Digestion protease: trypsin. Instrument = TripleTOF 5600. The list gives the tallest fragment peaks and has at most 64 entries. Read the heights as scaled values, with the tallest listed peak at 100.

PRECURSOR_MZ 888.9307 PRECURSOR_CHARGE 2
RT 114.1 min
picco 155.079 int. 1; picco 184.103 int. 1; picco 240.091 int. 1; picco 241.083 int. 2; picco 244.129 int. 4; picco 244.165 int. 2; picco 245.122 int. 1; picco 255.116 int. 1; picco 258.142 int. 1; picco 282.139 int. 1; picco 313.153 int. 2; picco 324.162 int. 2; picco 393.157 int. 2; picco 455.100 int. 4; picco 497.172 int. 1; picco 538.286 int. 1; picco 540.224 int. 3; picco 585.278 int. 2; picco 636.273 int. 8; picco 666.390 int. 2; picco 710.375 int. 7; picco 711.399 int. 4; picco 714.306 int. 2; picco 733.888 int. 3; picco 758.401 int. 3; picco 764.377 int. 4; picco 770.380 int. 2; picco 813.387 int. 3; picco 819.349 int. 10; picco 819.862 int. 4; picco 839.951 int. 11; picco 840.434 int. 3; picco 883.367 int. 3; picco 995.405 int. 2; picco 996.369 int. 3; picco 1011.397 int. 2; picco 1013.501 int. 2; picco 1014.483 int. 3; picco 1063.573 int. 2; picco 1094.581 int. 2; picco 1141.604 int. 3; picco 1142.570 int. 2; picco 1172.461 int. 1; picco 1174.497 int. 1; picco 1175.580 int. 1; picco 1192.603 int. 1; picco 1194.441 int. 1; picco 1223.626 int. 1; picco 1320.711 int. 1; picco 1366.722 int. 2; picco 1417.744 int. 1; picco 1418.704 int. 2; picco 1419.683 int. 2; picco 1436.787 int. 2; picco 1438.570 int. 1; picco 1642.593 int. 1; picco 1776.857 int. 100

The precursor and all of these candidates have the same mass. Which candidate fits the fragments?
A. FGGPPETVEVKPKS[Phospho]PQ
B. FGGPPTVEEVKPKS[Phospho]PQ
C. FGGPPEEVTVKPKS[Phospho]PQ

C
Ion types: b and y; matched: 9 for A, 7 for B and 12 for C.

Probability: 0.99
Matched peaks:
244.129 → y2+
313.153 → y3-H3PO4+
393.157 → PKS[Phospho] internal
585.278 → b6+
636.273 → y5+
666.390 → y6-H3PO4+
714.306 → b7+
764.377 → y6+
813.387 → b8+
839.951 → prec-H3PO4++
1013.501 → b10+
1063.573 → y9+
1141.604 → b11+
1175.580 → y10-NH3+
1192.603 → y10+
1320.711 → y12-H3PO4+
1366.722 → b13+
1417.744 → y13-H3PO4+
1418.704 → y12+